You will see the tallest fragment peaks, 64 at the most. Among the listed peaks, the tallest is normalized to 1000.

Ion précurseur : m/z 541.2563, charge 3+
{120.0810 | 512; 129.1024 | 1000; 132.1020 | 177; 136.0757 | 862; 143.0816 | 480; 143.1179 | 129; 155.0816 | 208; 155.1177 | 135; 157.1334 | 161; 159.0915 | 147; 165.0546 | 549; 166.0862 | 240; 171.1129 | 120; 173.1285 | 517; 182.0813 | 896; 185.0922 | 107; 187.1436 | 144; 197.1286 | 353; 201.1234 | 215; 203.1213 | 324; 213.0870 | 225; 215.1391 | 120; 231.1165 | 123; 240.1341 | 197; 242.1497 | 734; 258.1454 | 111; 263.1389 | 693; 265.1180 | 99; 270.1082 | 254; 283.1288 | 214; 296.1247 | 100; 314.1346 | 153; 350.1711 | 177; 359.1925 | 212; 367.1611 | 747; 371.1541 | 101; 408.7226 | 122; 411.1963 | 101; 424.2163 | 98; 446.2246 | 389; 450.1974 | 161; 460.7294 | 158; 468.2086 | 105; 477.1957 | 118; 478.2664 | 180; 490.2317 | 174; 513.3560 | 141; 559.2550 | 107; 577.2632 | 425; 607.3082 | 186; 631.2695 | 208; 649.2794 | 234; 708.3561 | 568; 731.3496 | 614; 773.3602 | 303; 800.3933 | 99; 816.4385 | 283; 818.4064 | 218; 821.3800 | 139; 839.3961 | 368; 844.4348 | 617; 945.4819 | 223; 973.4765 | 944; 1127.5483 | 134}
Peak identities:
ion	m/z
immonium Y	136.08
a2	173.13
y1	182.08
b2	201.12
int(AGI)	242.15
y2-H2O	265.12
int(GPD)	270.11
y2	283.13
int(PDT-H2O)	296.12
int(PDT)	314.13
int(PGPD)	367.16
int(GPDT)	371.15
int(PGPDT)	468.21
y4-H2O	477.20
y6-H2O	631.27
y6	649.28
b7	731.35
a8	816.44
b8	844.43
a9	945.48
b9	973.48
b11	1127.55
Best hit: TVMRDAGIEPGPDTY (99%)
PTMs: none | Molecular formula: C69H108N18O25S | Calculated mass: 1620.7454 Da | Precursor error: +1.0 ppm | Bonds covered: 7 of 14 | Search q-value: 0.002 | Protein match: Leucine-rich PPR motif-containing protein, mitochondrial (LRPPRC, P42704) | Protein's organism: Homo sapiens | Neutral mass: 1620.747 Da

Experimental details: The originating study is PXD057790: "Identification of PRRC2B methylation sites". The origin of the sample is Homo sapiens. Sample conditions: strain: HEK 293T; extract: chymotrypsin digest. Cleaved with chymotrypsin. Instrument: Q Exactive, HCD.